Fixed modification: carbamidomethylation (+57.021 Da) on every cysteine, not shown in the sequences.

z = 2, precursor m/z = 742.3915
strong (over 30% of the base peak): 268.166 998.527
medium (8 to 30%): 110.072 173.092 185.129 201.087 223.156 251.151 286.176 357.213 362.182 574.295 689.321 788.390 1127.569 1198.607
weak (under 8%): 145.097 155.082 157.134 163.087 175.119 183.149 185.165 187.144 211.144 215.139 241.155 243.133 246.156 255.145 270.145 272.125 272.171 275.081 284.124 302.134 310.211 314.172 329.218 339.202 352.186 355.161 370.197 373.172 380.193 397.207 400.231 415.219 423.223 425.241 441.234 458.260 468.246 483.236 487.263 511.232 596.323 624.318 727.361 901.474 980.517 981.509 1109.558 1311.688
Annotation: 175.119 = y1; 272.171 = y2; 400.231 = y4; 487.263 = y5; 574.295 = y6; 689.321 = y7; 788.390 = y8; 901.474 = y9; 998.527 = y10; 1127.569 = y11; 1198.607 = y12; 1311.688 = y13; 173.092 = b2; 286.176 = b3; 357.213 = b4; 255.145 = y2-NH3; 980.517 = y10-H2O; 981.509 = y10-NH3; 1109.558 = y11-H2O; 155.082 = b2-H2O; 268.166 = b3-H2O; 339.202 = b4-H2O; 468.246 = b5-H2O; 145.097 = a2; 329.218 = a4; 157.134 = int. LA-CO; 183.149 = int. PL-CO; 185.129 = int. LA; 187.144 = int. TL-CO; 201.087 = int. AE; 211.144 = int. PL; 215.139 = int. TL; 284.124 = int. VDS-H2O; 302.134 = int. VDS; 310.211 = int. PLV; 314.172 = int. LAE; 415.219 = int. TLAE; 425.241 = int. PLVD
Interpretation: ATLAEPLVDSSGAPR
Confidence in the match: 0.99
Modified residues: none
Calculated monoisotopic mass: 1482.7678 Da
Precursor mass error: +0.4 ppm
Backbone bonds with an ion: 12 of 14
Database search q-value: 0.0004
Taxon: Spodoptera frugiperda
Neutral mass: 1482.768 Da

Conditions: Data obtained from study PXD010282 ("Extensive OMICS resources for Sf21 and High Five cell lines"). Species in the dataset: Spodoptera frugiperda and Trichoplusia ni. Sample conditions: strain: Sf21; material: cells; extract: tryptic peptides, high pH reversed-phase prefractionated; method: MaxQuant Andromeda peak list, HCD FTMS. Proteolysis was carried out with trypsin. The software merged each recognised isotope cluster into one peak at charge 1.